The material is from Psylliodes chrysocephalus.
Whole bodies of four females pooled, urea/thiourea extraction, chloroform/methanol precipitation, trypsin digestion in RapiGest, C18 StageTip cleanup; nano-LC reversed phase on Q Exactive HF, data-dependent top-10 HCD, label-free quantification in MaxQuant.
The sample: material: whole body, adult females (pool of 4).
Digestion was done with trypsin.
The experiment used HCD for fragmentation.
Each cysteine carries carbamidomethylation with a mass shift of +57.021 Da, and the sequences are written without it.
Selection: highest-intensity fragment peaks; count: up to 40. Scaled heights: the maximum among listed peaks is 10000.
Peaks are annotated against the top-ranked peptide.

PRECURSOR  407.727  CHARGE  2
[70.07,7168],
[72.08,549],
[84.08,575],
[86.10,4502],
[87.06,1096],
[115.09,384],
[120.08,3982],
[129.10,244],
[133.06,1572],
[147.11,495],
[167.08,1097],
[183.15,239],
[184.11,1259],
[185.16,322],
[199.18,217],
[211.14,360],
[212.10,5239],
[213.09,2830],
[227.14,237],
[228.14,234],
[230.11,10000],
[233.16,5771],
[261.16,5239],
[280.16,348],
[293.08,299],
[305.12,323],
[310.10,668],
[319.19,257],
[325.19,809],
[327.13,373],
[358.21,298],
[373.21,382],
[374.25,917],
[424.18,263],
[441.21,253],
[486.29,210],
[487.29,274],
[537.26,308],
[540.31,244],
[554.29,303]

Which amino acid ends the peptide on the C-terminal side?
Asparagine (N)

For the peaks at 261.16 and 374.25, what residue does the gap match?
The spacing of 113.09 matches leucine or isoleucine (L/I), whose residue mass is 113.08.

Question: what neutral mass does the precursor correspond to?
813.439 Da, the result of (m/z minus 1.00728) times 2.

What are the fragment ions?
- 70.07: immonium P
- 86.10: immonium L/I
- 87.06: immonium N
- 120.08: immonium F
- 133.06: y1
- 183.15: LP-CO internal
- 211.14: LP internal
- 212.10: y2-H2O
- 213.09: y2-NH3
- 230.11: y2
- 233.16: a2
- 261.16: b2
- 325.19: LPN internal
- 327.13: y3-NH3
- 374.25: b3
- 424.18: y4-NH3
- 441.21: y4
- 537.26: y5-NH3
- 554.29: y5

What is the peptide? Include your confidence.
FILPNPN
Match probability: 85%
Alternatives: none

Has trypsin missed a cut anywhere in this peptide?
Missed sites: 0.

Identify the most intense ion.
Identity of m/z 230.11: y2 - the last 2 residues (PN), charge 1+.

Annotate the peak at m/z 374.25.
What appears at m/z 374.25 is b3, namely the first 3 residues (FIL), charge 1+.